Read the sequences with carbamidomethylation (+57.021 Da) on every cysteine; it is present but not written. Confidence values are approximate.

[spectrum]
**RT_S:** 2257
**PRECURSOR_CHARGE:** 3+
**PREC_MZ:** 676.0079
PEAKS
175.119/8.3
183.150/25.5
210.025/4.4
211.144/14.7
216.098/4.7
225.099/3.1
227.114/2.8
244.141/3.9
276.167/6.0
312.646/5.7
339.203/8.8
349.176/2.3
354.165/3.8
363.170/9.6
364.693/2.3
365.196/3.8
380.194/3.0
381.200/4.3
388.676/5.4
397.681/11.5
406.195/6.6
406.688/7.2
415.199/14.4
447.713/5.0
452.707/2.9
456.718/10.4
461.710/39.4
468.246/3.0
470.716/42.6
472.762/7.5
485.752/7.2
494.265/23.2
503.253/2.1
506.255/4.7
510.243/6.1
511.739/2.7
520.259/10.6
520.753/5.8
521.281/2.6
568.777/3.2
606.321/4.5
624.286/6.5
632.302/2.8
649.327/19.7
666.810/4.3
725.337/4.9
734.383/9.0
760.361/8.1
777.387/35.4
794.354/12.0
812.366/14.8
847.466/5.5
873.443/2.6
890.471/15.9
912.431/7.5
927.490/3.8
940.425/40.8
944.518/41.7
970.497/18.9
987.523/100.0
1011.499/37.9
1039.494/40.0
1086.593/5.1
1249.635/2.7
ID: SRHENTSQVPLQESR(+0.98)TR (prob. 0.90)
Calculated mass: 2024.9988 Da
Explained intensity: 80%
Bonds covered: 13 of 16
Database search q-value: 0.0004
Neutral mass: 2025.002 Da
Order taken from the database: S1-R2, E13-R15
Fragment annotation: y1 at 175.119, internal PL-CO at 183.150, internal PL at 211.144, internal NT at 216.098, b2-NH3 at 227.114, b2 at 244.141, y2 at 276.167, b5(2+) at 312.646, internal PLQ at 339.203, b6-H2O(2+) at 354.165, b6(2+) at 363.170, y6-H2O(2+) at 380.194, b3 at 381.200, b7-H2O(2+) at 397.681, b7(2+) at 406.688, b8-H2O(2+) at 461.710, internal PLQE at 468.246, b8(2+) at 470.716, y8-NH3(2+) at 485.752, y8(2+) at 494.265, y4-NH3 at 503.253, b4 at 510.243, b9-NH3(2+) at 511.739, b10(2+) at 568.777, b5 at 624.286, y5-NH3 at 632.302, y5 at 649.327, b6 at 725.337, y6-NH3 at 760.361, y6 at 777.387, b7-H2O at 794.354, b7 at 812.366, y7-NH3 at 873.443, y7 at 890.471, a8 at 912.431, b8 at 940.425, y8-NH3 at 970.497, y8 at 987.523, a9 at 1011.499, b9 at 1039.494, y9 at 1086.593, b11 at 1249.635

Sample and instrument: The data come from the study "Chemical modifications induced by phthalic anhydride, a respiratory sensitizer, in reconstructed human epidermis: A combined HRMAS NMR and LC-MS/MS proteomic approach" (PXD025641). The sample was prepared from Homo sapiens. Recorded for this sample: material: reconstructed human epidermis; treatment: phthalic anhydride (13C). The protease used was trypsin. The peptides were measured on Q Exactive HF.